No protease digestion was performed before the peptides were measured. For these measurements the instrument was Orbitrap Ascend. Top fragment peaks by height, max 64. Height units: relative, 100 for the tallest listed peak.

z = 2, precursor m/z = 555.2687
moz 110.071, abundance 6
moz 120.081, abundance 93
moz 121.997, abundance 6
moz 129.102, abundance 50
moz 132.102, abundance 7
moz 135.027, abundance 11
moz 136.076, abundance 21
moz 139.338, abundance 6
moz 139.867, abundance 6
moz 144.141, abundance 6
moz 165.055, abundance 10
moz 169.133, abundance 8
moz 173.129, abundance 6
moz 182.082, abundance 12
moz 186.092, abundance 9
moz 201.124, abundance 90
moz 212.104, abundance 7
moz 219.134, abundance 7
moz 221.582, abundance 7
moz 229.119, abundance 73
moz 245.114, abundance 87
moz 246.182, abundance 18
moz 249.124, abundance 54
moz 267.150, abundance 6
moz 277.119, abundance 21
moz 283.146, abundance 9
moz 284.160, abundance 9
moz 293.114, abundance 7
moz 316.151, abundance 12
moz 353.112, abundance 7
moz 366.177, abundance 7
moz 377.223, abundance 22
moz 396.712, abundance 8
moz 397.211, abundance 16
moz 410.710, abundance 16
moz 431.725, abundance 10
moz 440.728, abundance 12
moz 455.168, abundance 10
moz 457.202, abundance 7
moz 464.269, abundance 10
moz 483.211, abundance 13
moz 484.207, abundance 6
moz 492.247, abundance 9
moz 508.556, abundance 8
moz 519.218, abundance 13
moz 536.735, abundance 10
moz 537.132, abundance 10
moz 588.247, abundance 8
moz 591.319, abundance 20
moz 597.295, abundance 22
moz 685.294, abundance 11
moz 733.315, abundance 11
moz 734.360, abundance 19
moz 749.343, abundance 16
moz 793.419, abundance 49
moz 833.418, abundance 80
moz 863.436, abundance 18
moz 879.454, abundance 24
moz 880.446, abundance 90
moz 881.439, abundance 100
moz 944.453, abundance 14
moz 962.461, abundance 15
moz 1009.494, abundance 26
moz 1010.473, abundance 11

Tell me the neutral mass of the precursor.
1108.523 Da, where the mass equals 2 times (m/z − 1.00728).

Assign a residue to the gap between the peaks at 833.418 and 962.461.
The step is 129.043; glutamate (E) has residue mass 129.043 and matches it.

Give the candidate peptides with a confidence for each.
FENQVDMKV
Confidence: 99%
Could also be: none in contention

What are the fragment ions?
120.081 imm F | 246.182 y2 | 249.124 a2 | 277.119 b2 | 377.223 y3 | 457.202 internal NQVD | 492.247 y4 | 519.218 b4 | 591.319 y5 | 733.315 b6 | 833.418 y7 | 944.453 y8-H2O | 962.461 y8